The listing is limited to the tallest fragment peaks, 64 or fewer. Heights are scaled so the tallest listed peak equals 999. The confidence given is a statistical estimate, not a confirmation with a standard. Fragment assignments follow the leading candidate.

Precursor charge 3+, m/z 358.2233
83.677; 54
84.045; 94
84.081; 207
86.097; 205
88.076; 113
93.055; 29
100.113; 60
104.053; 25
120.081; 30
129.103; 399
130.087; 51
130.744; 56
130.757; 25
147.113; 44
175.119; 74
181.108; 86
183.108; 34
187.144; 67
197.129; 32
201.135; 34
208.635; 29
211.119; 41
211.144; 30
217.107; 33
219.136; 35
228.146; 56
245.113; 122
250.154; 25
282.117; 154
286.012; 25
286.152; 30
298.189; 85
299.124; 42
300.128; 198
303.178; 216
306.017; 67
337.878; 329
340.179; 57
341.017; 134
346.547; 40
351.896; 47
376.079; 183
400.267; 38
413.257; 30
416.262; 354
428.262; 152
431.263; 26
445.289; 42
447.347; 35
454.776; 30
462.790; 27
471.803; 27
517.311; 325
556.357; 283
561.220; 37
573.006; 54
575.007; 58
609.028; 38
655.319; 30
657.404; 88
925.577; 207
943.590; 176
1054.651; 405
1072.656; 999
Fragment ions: 1072.656 precursor | 416.262 y3 | 517.311 y4 | 556.357 b5 | 303.178 y2 | 84.081 K-17 immonium | 86.097 L/I immonium | 428.262 b4 | 84.045 Q-17 immonium | 657.404 b6 | 175.119 y1 | 228.146 b2 | 211.119 b2-17 | 400.267 a4 | 286.152 y2-17 | 208.635 y3(2+) | 250.154 y4-18(2+)
Interpretation: ARISKTLQR 0.99
Formula: C45H85N17O13 | Precursor error: -3.0 ppm | Backbone bonds with an ion: 6 of 8 | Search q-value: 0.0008 | Source protein: U4/U6 small nuclear ribonucleoprotein Prp31 (PRPF31, Q8WWY3) | Taxon: Homo sapiens

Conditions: The origin of the sample is Homo sapiens. Digestion protocol: none (no protease). Instrument: Q Exactive HF.